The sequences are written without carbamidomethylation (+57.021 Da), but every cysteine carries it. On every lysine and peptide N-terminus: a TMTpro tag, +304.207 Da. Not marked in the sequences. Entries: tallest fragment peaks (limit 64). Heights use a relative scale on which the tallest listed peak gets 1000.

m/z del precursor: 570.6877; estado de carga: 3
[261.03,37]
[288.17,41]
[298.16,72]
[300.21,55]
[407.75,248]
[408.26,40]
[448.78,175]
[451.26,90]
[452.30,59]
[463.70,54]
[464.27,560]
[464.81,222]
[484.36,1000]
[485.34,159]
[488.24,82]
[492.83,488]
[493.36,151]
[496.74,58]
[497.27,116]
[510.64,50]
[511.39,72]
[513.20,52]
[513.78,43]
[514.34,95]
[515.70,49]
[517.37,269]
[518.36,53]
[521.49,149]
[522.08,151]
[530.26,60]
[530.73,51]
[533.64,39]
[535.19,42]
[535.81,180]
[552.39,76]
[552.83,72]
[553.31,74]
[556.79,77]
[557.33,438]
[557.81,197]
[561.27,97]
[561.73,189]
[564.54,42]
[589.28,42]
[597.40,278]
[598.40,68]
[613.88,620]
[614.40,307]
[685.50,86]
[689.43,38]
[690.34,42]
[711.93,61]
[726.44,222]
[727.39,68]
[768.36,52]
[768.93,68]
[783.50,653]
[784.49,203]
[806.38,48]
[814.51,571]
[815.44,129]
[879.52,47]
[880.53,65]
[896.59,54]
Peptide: VIPAELGELPVLR (confidence 99%)
Mass error: +0.0 ppm
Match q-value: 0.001
Species: Streptomyces formicae
Order not fixed by the main ion series: V1-I2, P10-V11, L12-R13
Ions assigned: y2 288.17 | b5++ 407.75 | y8++ 448.78 | b6++ 464.27 | y4 484.36 | y4 13C 485.34 | b7++ 492.83 | b2 517.37 | b2 13C 518.36 | b8++ 557.33 | y5 597.40 | y5 13C 598.40 | b9++ 613.88 | b3 614.40 | b4 685.50 | b11++ 711.93 | y6 726.44 | y6 13C 727.39 | y7 783.50 | y7 13C 784.49 | b5 814.51 | b5 13C 815.44 | y8 896.59

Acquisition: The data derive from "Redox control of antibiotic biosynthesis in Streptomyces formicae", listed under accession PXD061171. The biological source of the sample is Streptomyces formicae. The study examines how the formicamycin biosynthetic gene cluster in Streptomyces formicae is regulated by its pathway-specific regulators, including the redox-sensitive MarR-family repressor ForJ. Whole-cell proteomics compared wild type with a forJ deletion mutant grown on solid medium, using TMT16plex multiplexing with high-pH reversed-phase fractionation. Experimental condition: material: whole-cell biomass; medium: SFM agar; time: 5 days growth. Proteins were subjected to digestion with trypsin. Run on Orbitrap Eclipse, fragmented with CID. Fragment masses are of low resolution, good to about 0.5 m/z.